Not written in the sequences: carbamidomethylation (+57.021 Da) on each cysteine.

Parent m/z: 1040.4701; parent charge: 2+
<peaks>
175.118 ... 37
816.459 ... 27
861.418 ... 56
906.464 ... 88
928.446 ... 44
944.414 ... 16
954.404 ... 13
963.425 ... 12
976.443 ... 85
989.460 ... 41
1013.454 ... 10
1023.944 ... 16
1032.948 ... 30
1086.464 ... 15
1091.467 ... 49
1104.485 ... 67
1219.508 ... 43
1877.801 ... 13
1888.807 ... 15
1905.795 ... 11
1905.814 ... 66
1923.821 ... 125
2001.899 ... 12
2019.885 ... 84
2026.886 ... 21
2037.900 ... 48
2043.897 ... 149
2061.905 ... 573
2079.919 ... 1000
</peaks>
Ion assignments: precursor 2079.919; b(8) 976.443; y(9) 1104.485; b(16) 1905.814; b(7) 861.418; b(9) 1091.467; y(10) 1219.508; y(8) 989.460; y(1) 175.118; y(15)-H2O 1877.801
Top candidate: IAYQRNDDDEEEAARER
Reliability: strong, 90%
Alternatives: nothing close
Mods: none; Precursor error: +0.1 ppm; Intensity explained: 53%; Bonds covered: 4 of 16; From protein: Caldesmon (CALD1, Q05682); Location: 25-41; Species: Homo sapiens; Precursor neutral mass: 2078.926 Da

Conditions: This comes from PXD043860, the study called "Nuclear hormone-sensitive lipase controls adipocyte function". The sample under study is from Homo sapiens. The sample was digested using trypsin. Acquired on Q Exactive. Multiply charged fragments may be listed at their singly charged m/z, since the data were charge-deconvoluted.